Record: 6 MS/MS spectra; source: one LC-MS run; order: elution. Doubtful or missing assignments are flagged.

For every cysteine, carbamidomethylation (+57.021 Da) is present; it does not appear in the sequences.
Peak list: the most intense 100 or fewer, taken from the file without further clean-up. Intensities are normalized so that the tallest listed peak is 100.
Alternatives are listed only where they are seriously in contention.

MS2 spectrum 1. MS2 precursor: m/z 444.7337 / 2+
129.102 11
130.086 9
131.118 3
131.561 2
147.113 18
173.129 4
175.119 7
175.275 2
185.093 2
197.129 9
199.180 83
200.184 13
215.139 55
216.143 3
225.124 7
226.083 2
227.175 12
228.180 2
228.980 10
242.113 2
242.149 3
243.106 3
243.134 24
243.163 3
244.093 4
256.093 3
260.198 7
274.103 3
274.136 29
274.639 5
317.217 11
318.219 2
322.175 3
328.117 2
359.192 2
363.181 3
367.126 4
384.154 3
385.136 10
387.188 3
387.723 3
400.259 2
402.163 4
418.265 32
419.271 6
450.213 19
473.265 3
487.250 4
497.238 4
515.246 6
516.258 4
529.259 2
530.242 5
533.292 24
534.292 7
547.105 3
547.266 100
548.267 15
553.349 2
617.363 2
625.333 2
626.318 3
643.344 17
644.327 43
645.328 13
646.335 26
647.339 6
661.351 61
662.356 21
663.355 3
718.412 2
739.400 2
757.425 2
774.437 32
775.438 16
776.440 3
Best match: EIVPSGMR (fairly confident, 85%)
Assignments: 175.119 y_1; 215.139 a_2; 216.143 a_2 M+1; 225.124 b_2-H2O; 242.113 internal PSG; 243.134 b_2; 274.136 y_5++; 274.639 y_5++ M+1; 363.181 y_3; 450.213 y_4; 529.259 y_5-H2O; 530.242 y_5-NH3; 547.266 y_5; 548.267 y_5 M+1; 646.335 y_6; 647.339 y_6 M+1

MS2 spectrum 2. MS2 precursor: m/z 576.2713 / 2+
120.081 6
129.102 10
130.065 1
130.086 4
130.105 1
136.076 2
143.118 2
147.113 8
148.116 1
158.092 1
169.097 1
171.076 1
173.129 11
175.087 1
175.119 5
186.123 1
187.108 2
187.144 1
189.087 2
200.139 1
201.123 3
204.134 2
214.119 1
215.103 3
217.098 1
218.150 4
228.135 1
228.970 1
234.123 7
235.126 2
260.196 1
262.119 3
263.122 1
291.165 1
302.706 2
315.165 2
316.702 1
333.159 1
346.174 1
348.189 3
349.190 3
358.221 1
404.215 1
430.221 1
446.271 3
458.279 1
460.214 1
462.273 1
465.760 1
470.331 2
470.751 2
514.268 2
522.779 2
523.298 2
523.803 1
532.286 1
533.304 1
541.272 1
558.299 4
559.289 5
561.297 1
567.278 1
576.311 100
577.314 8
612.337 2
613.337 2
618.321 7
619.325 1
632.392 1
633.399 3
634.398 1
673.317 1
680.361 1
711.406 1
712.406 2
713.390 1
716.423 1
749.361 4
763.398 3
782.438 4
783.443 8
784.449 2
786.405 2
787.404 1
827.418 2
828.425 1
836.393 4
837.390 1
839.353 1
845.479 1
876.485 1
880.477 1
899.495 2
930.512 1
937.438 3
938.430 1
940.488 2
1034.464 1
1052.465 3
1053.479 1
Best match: VDSTMGDSALR (fairly confident, 95%)
Assignments: 158.092 y_1-NH3; 175.119 y_1; 187.108 a_2; 215.103 b_2; 446.271 y_4; 460.214 y_9-H2O++; 561.297 y_5; 618.321 y_6; 619.325 y_6 M+1; 749.361 y_7; 937.438 y_9; 1034.464 y_10-H2O; 1052.465 y_10

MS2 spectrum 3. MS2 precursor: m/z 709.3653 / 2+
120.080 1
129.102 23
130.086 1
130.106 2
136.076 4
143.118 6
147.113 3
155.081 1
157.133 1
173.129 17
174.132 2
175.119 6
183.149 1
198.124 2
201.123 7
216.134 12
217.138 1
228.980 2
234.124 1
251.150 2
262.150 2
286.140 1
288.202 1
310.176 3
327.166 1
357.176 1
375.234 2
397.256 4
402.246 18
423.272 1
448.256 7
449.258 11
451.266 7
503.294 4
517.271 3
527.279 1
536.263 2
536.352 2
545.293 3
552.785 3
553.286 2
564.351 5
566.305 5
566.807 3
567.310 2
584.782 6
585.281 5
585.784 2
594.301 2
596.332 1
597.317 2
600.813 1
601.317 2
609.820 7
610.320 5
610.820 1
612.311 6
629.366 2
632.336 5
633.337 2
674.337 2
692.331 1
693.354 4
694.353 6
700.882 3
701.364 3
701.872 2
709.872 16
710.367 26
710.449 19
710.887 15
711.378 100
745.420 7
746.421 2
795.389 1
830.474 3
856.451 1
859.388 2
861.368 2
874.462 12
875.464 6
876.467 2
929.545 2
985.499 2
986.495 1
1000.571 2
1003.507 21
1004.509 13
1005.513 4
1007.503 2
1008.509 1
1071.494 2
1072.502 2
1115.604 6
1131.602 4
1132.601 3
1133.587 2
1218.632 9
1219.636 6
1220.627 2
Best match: unidentified
A peptide near this m/z would explain some peaks: SLSKEELEQLSR, charge 2, m/z 709.88; its peaks: 175.119 y_1; 201.123 b_2; 262.150 y_2; 375.234 y_3; 503.294 y_4; 545.293 b_5; 632.336 y_5; 674.337 b_6; 745.420 y_6; 874.462 y_7; 1003.507 y_8; 1131.602 y_9; 1218.632 y_10

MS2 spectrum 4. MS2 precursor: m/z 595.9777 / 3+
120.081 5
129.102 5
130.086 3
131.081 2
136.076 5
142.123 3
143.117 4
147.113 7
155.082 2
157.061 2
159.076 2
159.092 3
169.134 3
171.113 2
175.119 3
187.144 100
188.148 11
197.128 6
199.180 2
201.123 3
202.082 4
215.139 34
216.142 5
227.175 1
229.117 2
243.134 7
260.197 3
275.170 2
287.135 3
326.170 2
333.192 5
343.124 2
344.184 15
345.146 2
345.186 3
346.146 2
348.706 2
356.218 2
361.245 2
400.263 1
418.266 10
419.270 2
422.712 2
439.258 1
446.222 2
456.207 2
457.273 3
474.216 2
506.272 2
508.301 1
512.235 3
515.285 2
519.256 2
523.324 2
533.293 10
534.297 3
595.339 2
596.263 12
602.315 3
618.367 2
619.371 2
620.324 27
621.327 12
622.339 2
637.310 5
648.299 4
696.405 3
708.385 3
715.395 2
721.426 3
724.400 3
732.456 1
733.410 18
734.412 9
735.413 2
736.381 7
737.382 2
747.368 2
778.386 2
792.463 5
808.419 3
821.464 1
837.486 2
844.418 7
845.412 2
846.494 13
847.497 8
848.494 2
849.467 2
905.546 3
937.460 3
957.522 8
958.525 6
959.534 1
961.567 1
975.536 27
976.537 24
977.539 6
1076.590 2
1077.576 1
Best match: RVSYMVIEGEYALGAK (fairly confident, 85%)
Assignments: 120.081 b_2-NH3++; 129.102 y_1-H2O; 130.086 y_1-NH3; 136.076 Imm-Y; 147.113 y_1; 201.123 y_2-NH3; 275.170 y_3; 506.272 b_4; 637.310 b_5; 708.385 a_6; 736.381 b_6; 737.382 b_6 M+1; 747.368 b_13-H2O++; 808.419 y_8; 821.464 a_7; 849.467 b_7; 937.460 y_9

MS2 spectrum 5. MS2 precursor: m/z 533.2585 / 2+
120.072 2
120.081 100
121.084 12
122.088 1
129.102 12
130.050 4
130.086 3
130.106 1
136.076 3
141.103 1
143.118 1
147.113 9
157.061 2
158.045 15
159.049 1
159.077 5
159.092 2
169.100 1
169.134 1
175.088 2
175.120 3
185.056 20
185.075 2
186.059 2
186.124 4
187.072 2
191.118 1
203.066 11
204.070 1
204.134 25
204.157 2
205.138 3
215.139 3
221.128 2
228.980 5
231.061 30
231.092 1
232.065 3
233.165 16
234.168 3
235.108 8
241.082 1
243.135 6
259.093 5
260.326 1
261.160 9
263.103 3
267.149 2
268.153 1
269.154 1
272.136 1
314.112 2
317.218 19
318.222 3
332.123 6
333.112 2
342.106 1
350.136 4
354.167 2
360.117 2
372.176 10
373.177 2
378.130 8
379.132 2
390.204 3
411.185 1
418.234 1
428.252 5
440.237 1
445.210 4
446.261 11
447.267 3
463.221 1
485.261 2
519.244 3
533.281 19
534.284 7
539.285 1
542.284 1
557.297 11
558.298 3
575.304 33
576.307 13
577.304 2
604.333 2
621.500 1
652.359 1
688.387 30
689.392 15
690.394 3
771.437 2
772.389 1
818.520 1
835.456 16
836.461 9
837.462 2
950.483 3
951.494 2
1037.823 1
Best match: unassigned

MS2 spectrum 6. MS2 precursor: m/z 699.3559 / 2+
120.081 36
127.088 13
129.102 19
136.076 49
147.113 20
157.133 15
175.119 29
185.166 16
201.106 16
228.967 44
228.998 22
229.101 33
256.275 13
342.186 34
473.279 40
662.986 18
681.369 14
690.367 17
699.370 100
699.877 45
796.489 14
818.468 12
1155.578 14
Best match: none found

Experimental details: Recorded for this sample: organism: Metallosphaera javensis; material: whole cells; treatment: none (host monoculture). The peptides result from digestion with trypsin. Note that the data were acquired on Orbitrap Exploris 480 with HCD fragmentation.